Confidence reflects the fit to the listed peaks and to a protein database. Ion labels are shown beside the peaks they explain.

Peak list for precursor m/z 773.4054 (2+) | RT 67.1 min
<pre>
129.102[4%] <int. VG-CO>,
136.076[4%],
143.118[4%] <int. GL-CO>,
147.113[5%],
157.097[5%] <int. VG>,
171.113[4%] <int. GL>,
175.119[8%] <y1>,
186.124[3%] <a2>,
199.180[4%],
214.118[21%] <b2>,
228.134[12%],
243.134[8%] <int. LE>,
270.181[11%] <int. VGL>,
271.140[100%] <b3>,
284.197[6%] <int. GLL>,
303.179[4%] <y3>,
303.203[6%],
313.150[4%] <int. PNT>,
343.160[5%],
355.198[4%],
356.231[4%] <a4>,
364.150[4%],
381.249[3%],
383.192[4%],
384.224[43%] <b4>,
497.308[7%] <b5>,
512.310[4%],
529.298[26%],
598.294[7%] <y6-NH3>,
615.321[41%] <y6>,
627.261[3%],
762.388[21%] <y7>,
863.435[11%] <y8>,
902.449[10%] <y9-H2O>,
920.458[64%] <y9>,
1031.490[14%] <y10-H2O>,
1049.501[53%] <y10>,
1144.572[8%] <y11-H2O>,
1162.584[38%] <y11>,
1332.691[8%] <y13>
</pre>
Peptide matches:
1) (+43.01)-AVGLLEGTFPNTGAR - firm
Mods: carbamylation on the N-terminus
Calculated mass: 1544.7947 Da
Source protein: Protein transport protein Sec23B (SEC23B, Q15437)
Location: 273-287
Species: Homo sapiens
Precursor neutral mass: 1544.796 Da
Residues whose order the peaks leave open: A1-V2, P10-T12, G13-A14

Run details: Species of origin: Homo sapiens. Sample details: clinical group: histologically normal; time: adult; material: monocytes; extract: basic reversed-phase peptide fractionation; method: basic reversed-phase fractionation, LTQ Orbitrap Elite; fraction: 19. The peptide ions were fragmented by HCD.